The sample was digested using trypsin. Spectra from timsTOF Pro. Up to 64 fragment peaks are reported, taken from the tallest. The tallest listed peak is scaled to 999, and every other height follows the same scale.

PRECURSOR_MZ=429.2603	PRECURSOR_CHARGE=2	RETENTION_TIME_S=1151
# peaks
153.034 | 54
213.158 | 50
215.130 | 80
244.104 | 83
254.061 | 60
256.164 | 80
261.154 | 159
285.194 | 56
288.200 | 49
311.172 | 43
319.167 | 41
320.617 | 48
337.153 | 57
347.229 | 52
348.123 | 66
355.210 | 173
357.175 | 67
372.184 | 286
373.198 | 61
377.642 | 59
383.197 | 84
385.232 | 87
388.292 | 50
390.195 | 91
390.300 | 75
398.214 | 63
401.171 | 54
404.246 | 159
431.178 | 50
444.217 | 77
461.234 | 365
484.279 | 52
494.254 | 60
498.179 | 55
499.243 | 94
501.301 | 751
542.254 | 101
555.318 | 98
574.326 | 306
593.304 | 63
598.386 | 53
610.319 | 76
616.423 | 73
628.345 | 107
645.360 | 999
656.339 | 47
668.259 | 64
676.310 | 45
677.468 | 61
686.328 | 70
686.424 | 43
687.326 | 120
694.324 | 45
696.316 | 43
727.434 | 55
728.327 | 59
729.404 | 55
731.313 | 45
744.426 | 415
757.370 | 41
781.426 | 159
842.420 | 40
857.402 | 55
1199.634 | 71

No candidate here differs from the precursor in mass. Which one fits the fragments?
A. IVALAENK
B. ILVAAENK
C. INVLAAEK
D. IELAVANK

The answer is A. For the b and y ions, the match counts are 7 for A, 4 for B, 1 for C and 2 for D.

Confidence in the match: 0.99
Peak labels: 261.154 (y2), 390.195 (y3), 461.234 (y4), 574.326 (y5), 645.360 (y6), 744.426 (y7), 213.158 (b2), 372.184 (y3-H2O), 444.217 (y4-NH3), 256.164 (internal ALA)
Apparently also in the isolation window: ENIPGVTK (2+, m/z 429.24): 347.229 (y3), 357.175 (b3), 404.246 (y4), 501.301 (y5), 610.319 (b6)